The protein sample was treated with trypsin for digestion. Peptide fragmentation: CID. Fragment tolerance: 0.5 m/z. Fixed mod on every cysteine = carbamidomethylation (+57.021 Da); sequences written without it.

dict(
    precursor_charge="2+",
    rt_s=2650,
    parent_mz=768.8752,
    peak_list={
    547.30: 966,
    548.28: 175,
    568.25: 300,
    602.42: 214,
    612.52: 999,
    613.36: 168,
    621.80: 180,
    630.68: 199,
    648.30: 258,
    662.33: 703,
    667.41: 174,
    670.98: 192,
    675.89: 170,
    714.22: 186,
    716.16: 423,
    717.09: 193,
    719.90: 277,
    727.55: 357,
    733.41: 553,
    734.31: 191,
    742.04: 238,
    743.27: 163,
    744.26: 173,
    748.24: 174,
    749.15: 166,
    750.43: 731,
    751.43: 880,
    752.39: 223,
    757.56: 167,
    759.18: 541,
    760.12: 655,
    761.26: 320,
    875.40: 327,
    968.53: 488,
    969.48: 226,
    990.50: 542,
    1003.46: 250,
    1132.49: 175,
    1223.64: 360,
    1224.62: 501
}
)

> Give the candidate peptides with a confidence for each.
YLQENQVDPQFR
Chance of being right: 99%

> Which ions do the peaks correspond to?
547.30 → y4
548.28 → y4 isotope
621.80 → y10-H2O++
648.30 → b5
662.33 → y5
760.12 → precursor-H2O++
875.40 → b7
990.50 → b8
1003.46 → y8
1132.49 → y9

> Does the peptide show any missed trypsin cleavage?
None present.

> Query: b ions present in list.
b5, b7 and b8.

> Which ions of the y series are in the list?
y4, y5, y8 and y9.

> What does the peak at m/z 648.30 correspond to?
Identity of m/z 648.30: b5 - the first 5 residues (YLQEN), charge 1+.